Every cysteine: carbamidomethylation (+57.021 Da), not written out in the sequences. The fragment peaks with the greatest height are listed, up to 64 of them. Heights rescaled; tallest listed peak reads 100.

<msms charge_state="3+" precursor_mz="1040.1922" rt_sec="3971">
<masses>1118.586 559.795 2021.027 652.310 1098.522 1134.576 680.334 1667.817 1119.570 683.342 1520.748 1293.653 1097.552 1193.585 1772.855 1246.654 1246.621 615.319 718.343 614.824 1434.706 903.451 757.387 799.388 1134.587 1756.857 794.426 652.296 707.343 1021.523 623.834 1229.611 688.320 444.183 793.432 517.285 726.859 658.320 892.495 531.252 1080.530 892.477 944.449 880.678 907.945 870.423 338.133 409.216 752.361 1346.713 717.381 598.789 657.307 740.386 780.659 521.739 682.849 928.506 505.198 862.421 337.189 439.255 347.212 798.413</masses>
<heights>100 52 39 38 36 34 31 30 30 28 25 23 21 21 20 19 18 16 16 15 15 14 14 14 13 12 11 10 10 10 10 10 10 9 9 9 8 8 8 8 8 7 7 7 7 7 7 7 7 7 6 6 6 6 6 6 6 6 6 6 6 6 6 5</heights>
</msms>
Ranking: {"AGFYGGVFANIPVASSFSVQPEVLYNGAGAK at M+1": 0.45, "AGFYGGVFAN(+0.98)IPVASSFSVQPEVLYNGAGAK": 0.35}
The extra dalton could be deamidation or an isotope peak.
Precursor neutral mass: 3117.555 Da (M+1 peak)
Peaks accounted for (best match):
y7	680.334
y8 +L	793.432
y9 +V	892.495
y10 +E	1021.523
y11 +P	1118.586
y11^2	559.795
y12 +Q	1246.654
y12^2	623.834
y20	2021.027
b7	652.310
b8 +F	799.388
b9 +A	870.423
b11 +NI	1097.552
b13 +PV	1293.653
b18	1772.855
y12-NH3	1229.611
y12-H2O^2	614.824
y12-NH3^2	615.319
b11-NH3	1080.530
b14-H2O	1346.713
b15-NH3	1434.706
b16-H2O	1520.748
b17-H2O	1667.817
PEVL internal	439.255

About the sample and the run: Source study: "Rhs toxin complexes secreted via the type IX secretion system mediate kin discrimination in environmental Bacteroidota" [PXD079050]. Source species: Chryseobacterium nematophagum. Conditions of this sample: material: culture supernatant (secreted proteins); genotype: wild type; time: overnight culture; extract: TCA precipitation. Digested with trypsin. The spectra were recorded on timsTOF HT.